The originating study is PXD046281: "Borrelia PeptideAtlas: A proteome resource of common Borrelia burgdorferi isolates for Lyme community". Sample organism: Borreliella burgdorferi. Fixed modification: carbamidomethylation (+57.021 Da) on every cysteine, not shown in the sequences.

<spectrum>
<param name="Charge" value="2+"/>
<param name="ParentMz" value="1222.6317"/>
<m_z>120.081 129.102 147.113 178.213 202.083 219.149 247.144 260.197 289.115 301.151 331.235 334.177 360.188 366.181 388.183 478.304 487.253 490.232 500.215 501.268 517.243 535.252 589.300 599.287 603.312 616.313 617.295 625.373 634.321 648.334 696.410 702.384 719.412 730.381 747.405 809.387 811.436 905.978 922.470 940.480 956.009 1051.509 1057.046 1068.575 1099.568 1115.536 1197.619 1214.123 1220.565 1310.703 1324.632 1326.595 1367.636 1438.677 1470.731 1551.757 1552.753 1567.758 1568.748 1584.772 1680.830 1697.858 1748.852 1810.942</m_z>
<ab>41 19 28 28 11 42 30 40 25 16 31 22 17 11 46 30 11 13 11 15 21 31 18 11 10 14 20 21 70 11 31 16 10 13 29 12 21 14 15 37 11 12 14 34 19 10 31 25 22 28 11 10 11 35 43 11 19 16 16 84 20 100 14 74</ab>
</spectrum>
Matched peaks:
120.08 → immonium F
129.10 → y1-H2O
147.11 → y1
202.08 → internal SN
219.15 → a2
247.14 → b2
260.20 → y2
289.12 → internal SSN
301.15 → internal SNV
331.24 → y3
334.18 → b3
366.18 → internal AFF
388.18 → internal VSSN
478.30 → y4
517.24 → b5-H2O
535.25 → b5
616.31 → b6-H2O
617.30 → b6-NH3
625.37 → y5
634.32 → b6
696.41 → y6
719.41 → a7
730.38 → b7-NH3
747.41 → b7
811.44 → y7
905.98 → y15^2
922.47 → y8-H2O
940.48 → y8
1068.58 → y9
1099.57 → y19^2
1197.62 → y10
1214.12 → p-NH3^2
1310.70 → y11
1470.73 → y12
1567.76 → y13-NH3
1568.75 → y13-NH3 iso1
1584.77 → y13
1680.83 → y14-NH3
1697.86 → y14
1748.85 → b15
1810.94 → y15
Proposed peptides:
1) FVSSNVILNCLEKEDAFFALK | high
Mods: only the fixed ones | Chemical formula: C112H174N26O33S | Theoretical neutral mass: 2443.2457 Da | Intensity explained: 79% | Backbone bonds with an ion: 18 of 20 | Observed mass: 2443.249 Da | Order not shown by the fragments: F1-V2, S4-N5